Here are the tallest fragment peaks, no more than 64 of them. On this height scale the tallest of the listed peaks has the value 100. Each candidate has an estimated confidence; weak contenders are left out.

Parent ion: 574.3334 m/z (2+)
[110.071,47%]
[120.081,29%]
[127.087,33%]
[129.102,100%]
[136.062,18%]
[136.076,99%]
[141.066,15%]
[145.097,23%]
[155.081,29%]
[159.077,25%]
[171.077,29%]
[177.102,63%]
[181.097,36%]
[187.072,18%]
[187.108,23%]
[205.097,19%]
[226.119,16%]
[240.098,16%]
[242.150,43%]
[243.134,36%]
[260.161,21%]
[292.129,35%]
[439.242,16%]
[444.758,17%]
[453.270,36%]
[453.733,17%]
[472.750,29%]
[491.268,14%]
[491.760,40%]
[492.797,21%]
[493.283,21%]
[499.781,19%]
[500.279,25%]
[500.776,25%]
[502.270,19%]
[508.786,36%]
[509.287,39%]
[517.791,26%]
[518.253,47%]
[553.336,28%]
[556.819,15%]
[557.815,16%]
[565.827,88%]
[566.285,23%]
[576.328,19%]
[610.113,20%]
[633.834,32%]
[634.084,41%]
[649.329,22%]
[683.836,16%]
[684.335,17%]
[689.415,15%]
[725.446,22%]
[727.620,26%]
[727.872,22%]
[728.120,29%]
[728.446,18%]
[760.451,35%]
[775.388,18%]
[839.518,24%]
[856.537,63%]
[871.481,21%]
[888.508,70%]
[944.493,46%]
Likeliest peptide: YQKRIAQQL
Certainty: 99%
Lower-ranked matches: none
Monoisotopic mass: 1146.6509 Da | Precursor mass error: +1.1 ppm | Intensity explained: 38% | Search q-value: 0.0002 | Protein: Charged multivesicular body protein 6 (CHMP6, Q96FZ7) | Organism: Homo sapiens | Measured neutral mass: 1146.652 Da
Identified fragments: 136.076 [immonium Y] | 242.150 [y2-H2O] | 243.134 [y2-NH3] | 260.161 [y2] | 292.129 [b2] | 444.758 [b7++] | 492.797 [y8++] | 499.781 [b8-H2O++] | 500.279 [b8-NH3++] | 508.786 [b8++] | 509.287 [b8++ isotope] | 565.827 [parent-NH3++] | 576.328 [b4] | 689.415 [b5] | 728.446 [y6] | 760.451 [b6] | 839.518 [y7-NH3] | 856.537 [y7] | 871.481 [b7-NH3] | 888.508 [b7]

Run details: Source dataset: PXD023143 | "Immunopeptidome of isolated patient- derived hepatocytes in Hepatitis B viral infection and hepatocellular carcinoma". Organism: Homo sapiens. The peptides were measured without protease digestion. Tandem mass spectra were obtained on Orbitrap Fusion Lumos by means of HCD fragmentation.